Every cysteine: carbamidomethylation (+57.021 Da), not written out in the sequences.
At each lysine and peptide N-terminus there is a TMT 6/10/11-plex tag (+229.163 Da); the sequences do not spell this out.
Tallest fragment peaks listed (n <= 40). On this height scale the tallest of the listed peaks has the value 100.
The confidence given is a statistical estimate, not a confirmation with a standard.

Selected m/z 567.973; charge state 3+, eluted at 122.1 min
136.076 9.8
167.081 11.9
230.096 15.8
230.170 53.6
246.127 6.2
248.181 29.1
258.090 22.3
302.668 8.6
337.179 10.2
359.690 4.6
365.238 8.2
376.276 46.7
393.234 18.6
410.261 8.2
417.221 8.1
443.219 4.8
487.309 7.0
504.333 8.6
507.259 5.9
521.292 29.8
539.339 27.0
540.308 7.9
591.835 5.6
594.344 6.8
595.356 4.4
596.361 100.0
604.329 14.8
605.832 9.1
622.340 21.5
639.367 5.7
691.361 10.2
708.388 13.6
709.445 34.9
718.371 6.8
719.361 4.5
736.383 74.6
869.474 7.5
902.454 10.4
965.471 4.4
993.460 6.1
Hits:
* YQTNPCIGYK: 99%
Chemical formula: C71[13C]8H122N16[15N]2O21S
Calculated mass: 1700.8962 Da
Intensity explained: 76%
Cleavages seen: 9 of 9
Source protein: Integrin beta-5 (ITGB5, P18084)
Species: Homo sapiens
Observed mass: 1700.897 Da
Order not shown by the fragments: none
Peak labels: 596.361 is y3; 736.383 is b4; 230.170 is whole tag; 376.276 is y1; 709.445 is y4; 521.292 is b2; 539.339 is y2; 258.090 is int(PC); 622.340 is b3; 393.234 is b1; 230.096 is int(PC-CO); 604.329 is b3-H2O; 708.388 is a4; 136.076 is imm Y; 365.238 is a1; 869.474 is y5; 594.344 is a3; 718.371 is b4-H2O; 993.460 is b6; 719.361 is b4-NH3; 965.471 is a6

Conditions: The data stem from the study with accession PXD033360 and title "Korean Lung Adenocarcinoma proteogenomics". Source organism: Homo sapiens. Experimental condition: material: lung tissue; clinical group: never-smoker lung adenocarcinoma without EGFR or ALK alteration; extract: tryptic peptides, high-pH reversed-phase fraction, global proteome; fraction: 7. Protein digestion was performed with trypsin. The measurements used Q Exactive as the mass spectrometer and HCD for fragmentation.